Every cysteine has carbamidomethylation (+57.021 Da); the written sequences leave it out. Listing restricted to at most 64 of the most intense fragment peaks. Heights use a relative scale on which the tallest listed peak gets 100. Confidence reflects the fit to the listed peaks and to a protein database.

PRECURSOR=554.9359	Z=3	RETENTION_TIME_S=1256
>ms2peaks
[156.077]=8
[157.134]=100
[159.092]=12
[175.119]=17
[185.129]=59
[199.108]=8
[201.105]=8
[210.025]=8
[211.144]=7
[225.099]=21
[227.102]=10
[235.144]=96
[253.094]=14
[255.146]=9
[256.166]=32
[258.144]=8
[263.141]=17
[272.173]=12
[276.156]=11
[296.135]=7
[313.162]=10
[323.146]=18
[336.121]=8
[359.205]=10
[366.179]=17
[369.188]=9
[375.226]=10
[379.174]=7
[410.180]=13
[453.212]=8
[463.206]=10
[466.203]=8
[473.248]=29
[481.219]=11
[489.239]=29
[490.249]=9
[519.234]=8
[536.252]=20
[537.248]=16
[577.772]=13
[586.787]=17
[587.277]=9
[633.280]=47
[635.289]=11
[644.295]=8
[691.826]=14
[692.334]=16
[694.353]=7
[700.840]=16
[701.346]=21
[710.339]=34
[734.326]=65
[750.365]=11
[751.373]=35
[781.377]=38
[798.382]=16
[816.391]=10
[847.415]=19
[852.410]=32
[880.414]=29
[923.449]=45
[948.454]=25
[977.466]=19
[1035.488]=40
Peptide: YVLDHSTITCNSPR [confident]
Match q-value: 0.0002 | Observed mass: 1661.786 Da
Identified fragments: y1 175.119, y2 272.173, y3 359.205, y4 473.248, y5 633.280, y6 734.326, y7 847.415, y8 948.454, y9 1035.488, y10²⁺ 586.787, y11²⁺ 644.295, y12²⁺ 700.840, y13²⁺ 750.365, b2 263.141, b7 816.391, y2-NH3 255.146, y10-H2O²⁺ 577.772, y11-H2O²⁺ 635.289, y12-H2O²⁺ 691.826, b7-H2O 798.382, a2 235.144, int. LDH 366.179, int. LDHS 453.212, y12²⁺ 13C 701.346
Looks chimeric with: ALAAAGYDVEK, 2+, precursor 554.29. Ions: b2 185.129, b3 256.166, y2 276.156, y3 375.226, y4 490.249, y6 710.339, y7 781.377, y8 852.410, y9 923.449

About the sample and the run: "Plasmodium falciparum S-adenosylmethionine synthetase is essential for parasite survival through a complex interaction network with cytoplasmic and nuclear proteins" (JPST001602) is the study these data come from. Sample details: organism: Plasmodium falciparum; strain: NF54; extract: streptavidin pull-down of biotinylated proteins; method: nanoLC-MS/MS Orbitrap Exploris 480 DDA positive mode. Cleavage enzyme: trypsin. Fragmented by HCD.